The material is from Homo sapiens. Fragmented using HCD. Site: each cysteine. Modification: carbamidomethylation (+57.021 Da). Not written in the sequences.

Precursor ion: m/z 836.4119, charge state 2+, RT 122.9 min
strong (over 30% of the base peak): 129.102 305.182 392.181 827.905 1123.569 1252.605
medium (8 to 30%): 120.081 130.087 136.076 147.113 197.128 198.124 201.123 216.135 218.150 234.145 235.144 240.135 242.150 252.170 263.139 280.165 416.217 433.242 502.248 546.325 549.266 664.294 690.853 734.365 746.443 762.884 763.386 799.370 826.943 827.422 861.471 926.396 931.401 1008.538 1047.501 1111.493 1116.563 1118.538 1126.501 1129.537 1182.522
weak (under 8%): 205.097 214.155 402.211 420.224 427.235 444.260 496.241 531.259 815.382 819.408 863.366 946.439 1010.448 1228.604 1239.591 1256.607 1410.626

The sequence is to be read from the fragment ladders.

At charge 2+, a precursor m/z of 836.4119 gives a neutral mass of 1670.809 Da.

y ions, from the C-terminus, starting at water plus a proton (19.018):
y1 147.113: +128.095 = K
y2 218.150: +71.037 = A
y3 305.182: +87.032 = S
y4 433.242: +128.060 = Q
y5 546.325: +113.083 = L/I
y7 746.443: +200.118 = a gap consistent with L/I + S, or T + V
y8 861.471: +115.028 = D
y9 1008.538: +147.067 = F
y10 1123.569: +115.031 = D
y11 1252.605: +129.036 = E
Last y ion to whole peptide (MH+): 419.21 = a gap (residues unknown)

b ions read from the N-terminal end; the starting point is a proton (1.007):
b2 205.097: +204.090 = a gap consistent with F + G
b4 420.224: +215.127 = a gap consistent with K + S
b5 549.266: +129.042 = E
b6 664.294: +115.028 = D
b8 926.396: +262.102 = a gap consistent with D + F
b10 1126.501: +200.105 = a gap consistent with L/I + S, or T + V
b11 1239.591: +113.090 = L/I

Putting the steps together: <gap 204.090><gap 215.127>EDFD<gap 200.105>LQSAK. This is not a full sequence. Read L as L or I.

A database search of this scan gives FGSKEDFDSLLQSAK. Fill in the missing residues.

FG accounts for the 204.090 gap (calc. 204.090).
SK accounts for the 215.127 gap (calc. 215.127).
SL accounts for the 200.105 gap (calc. 200.116).
The peptide's calculated mass is 1670.815 Da.

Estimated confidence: probable
Peak identities: 129.102: y1-H2O, 1252.605: y11, 305.182: y3, 827.905: precursor-NH3(2+), 1123.569: y10, 216.135: internal SK, 147.113: y1, 746.443: y7, 433.242: y4, 734.365: y13(2+), 690.853: y12(2+), 664.294: b6, 120.081: F immonium, 546.325: y5, 926.396: b8, 1008.538: y9, 549.266: b5, 130.087: y1-NH3, 861.471: y8, 198.124: internal SK-H2O, 242.150: internal LQ, 1126.501: b10, 218.150: y2, 201.123: y2-NH3, 416.217: y4-NH3, 763.386: y14(2+) M+1, 762.884: y14(2+), 420.224: b4, 205.097: b2, 214.155: internal LQ-CO, 402.211: b4-H2O, 1239.591: b11, 531.259: b5-H2O